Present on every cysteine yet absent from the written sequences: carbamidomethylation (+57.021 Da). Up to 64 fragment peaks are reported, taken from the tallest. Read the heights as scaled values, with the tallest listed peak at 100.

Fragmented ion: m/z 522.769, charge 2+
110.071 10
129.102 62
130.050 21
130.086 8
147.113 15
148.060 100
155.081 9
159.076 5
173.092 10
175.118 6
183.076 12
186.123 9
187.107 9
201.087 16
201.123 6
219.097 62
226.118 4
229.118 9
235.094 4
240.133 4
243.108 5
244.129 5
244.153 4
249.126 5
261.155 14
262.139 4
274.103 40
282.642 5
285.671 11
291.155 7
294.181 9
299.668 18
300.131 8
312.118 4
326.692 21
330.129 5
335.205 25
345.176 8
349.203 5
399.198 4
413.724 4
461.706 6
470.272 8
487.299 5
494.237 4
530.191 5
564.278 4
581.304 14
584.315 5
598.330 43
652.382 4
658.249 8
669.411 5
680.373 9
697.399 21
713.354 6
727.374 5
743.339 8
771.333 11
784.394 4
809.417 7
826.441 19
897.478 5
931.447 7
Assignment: LGKGNQVEAE
Estimated probability: 99%
Mods: none
Explained intensity: 51%
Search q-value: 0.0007
Taxon: Bos taurus
Peptide ends: one end was not made by the enzyme
Fragment ions: 148.06 y1 | 219.10 y2 | 931.45 y9 | 470.27 b5 | 598.33 b6 | 299.67 b6++ | 697.40 b7 | 349.20 b7++ | 826.44 b8 | 413.72 b8++ | 897.48 b9 | 130.05 y1-H2O | 201.09 y2-H2O | 330.13 y3-H2O | 581.30 b6-NH3 | 291.16 b6-NH3++ | 680.37 b7-NH3 | 809.42 b8-NH3 | 186.12 internal GK | 201.12 internal VE-CO | 229.12 internal VE | 243.11 internal NQ | 300.13 internal GNQ | 399.20 internal GNQV

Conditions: Organism: Bos taurus. Recorded for this sample: material: rod outer segment membranes. Digestion of the proteins employed trypsin. Spectra from Orbitrap Exploris 480, fragmentation method HCD.